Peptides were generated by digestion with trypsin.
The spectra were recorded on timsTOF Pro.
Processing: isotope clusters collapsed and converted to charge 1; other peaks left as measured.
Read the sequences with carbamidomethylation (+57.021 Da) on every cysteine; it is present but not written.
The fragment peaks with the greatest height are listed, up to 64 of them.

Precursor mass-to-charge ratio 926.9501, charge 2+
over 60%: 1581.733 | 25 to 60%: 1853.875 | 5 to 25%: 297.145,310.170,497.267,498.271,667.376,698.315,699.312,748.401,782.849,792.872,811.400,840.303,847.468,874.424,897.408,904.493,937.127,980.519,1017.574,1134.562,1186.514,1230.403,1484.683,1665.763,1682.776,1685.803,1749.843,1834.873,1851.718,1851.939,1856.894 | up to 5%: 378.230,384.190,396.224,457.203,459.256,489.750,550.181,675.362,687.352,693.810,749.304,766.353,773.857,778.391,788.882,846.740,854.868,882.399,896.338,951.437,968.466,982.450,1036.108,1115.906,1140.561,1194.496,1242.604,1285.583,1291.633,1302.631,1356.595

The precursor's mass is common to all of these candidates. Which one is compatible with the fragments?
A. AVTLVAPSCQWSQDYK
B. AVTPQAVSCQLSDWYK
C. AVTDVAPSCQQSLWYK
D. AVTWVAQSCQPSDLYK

B, that is, AVTPQAVSCQLSDWYK.

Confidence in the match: 0.99
Marked peaks: 310.170 is y_2 | 396.224 is internal-PQAV | 497.267 is b_5 | 667.376 is b_7 | 698.315 is y_5 | 782.849 is y_13-NH3++ | 811.400 is y_6 | 897.408 is b_9-NH3 | 1186.514 is y_9 | 1242.604 is b_12 | 1285.583 is y_10 | 1484.683 is y_12 | 1581.733 is y_13 | 1665.763 is y_14-NH3 | 1682.776 is y_14